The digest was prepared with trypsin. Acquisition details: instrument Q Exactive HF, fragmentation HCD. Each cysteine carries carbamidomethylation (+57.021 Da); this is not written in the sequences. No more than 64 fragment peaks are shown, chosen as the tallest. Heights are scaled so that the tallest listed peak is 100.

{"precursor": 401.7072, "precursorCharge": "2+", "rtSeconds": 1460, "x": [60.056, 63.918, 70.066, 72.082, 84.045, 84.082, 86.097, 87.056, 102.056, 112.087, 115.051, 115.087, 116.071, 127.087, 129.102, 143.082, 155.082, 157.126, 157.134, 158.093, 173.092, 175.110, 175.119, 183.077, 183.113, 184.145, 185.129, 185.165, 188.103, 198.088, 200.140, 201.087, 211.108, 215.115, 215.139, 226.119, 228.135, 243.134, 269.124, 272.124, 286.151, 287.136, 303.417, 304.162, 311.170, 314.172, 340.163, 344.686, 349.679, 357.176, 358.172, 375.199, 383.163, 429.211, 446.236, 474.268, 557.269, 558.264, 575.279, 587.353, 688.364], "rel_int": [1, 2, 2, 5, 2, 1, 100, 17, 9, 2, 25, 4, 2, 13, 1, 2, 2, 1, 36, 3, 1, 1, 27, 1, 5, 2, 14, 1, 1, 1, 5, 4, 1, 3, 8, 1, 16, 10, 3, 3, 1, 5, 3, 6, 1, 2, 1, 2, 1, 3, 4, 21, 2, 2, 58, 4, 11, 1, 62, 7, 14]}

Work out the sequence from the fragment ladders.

With m/z 401.7072 and charge 2+, the precursor has a neutral mass of 801.400 Da.

y series, read from the C-terminus, beginning at water plus a proton (19.018):
y1 175.119: +156.101 = R
y2 304.162: +129.043 = E
y3 375.199: +71.037 = A
y4 446.236: +71.037 = A
y5 575.279: +129.043 = E
y6 688.364: +113.085 = L/I
From the last y ion to the whole peptide (MH+): 114.04 = maybe N, or G + G

b ions, from the N-terminus, starting at a proton (1.007):
b 115.051: +114.044 = maybe N, or G + G
b 228.135: +113.084 = L/I
b 357.176: +129.041 = E

These singly charged ions give only part of the sequence: [114.044]LEAAER. Leu and Ile weigh the same, so both are written L.

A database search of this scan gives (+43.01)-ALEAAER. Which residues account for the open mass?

(+43.01)-A accounts for the 114.044 gap (calc. 114.043).
Calculated mass 801.398 Da; observed 801.400 Da.

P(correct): 85%
Ion assignments: imm E-H2O (84.045), imm L/I (86.097), a1 (87.056), imm E (102.056), imm R-NH3 (112.087), b1 (115.051), internal AA-CO (115.087), internal AA (143.082), y1-NH3 (158.093), internal EA-CO (173.092), y1 (175.119), internal EA-H2O (183.077), a2 (200.140), internal EA (201.087), internal LE-CO (215.139), b2 (228.135), internal LE (243.134), internal EAA (272.124), y2-H2O (286.151), y2-NH3 (287.136), y2 (304.162), internal LEA (314.172), y6++ (344.686), b3 (357.176), y3-NH3 (358.172), y3 (375.199), y4-NH3 (429.211), y4 (446.236), y5-H2O (557.269), y5 (575.279), y6 (688.364)